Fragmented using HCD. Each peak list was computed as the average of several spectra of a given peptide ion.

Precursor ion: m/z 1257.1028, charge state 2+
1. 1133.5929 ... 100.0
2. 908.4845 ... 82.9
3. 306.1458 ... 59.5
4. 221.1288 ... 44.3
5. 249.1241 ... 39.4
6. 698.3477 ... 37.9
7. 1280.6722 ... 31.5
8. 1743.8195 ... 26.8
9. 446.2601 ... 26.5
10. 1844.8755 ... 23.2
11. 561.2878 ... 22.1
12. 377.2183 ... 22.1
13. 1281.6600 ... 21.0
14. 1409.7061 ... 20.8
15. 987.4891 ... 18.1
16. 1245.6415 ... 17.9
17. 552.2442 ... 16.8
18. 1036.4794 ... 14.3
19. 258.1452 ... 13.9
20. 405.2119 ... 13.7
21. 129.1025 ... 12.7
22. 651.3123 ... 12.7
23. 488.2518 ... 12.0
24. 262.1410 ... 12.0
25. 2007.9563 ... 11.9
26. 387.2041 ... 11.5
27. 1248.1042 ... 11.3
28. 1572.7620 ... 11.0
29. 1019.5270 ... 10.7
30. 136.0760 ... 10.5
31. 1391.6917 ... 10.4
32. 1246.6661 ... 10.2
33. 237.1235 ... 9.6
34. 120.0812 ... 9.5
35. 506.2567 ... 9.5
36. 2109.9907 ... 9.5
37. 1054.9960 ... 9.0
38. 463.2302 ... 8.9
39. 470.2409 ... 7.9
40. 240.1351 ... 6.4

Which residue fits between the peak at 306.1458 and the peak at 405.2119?
The gap equals 99.0661 and corresponds to valine (V), which has a residue mass of 99.0684.

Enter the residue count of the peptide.
22 residues in total.

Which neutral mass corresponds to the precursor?
Mass (neutral) 2512.191 Da, computed as (m/z − 1.00728) × 2.

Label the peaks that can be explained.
{"y_10": 1133.59, "y_8": 908.48, "b_3": 306.15, "a_2": 221.13, "b_2": 249.12, "y_6": 698.35, "y_11": 1280.67, "y_15": 1743.82, "y_4": 446.26, "y_16": 1844.88, "y_5": 561.29, "a_4": 377.22, "y_11 iso1": 1281.66, "y_12": 1409.71, "internal GVT": 258.15, "b_4": 405.21, "y_1-H2O": 129.10, "b_6-H2O": 651.31, "b_5-H2O": 488.25, "y_2": 262.14, "y_17": 2007.96, "b_4-H2O": 387.20, "precursor-H2O(2+)": 1248.10, "y_13": 1572.76, "y_9-NH3": 1019.53, "imm. Y": 136.08, "y_12-H2O": 1391.69, "imm. F": 120.08, "b_5": 506.26, "y_18(2+)": 1055.00, "internal PLHD": 463.23, "internal FPQP": 470.24, "internal GVT-H2O": 240.14}

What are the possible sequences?
TFGVTYTGNYEFPQPLHDALDK [almost certain, 99%]

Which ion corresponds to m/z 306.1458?
The identity of the m/z 306.1458 peak is b_3: the first 3 residues (TFG), charge 1+.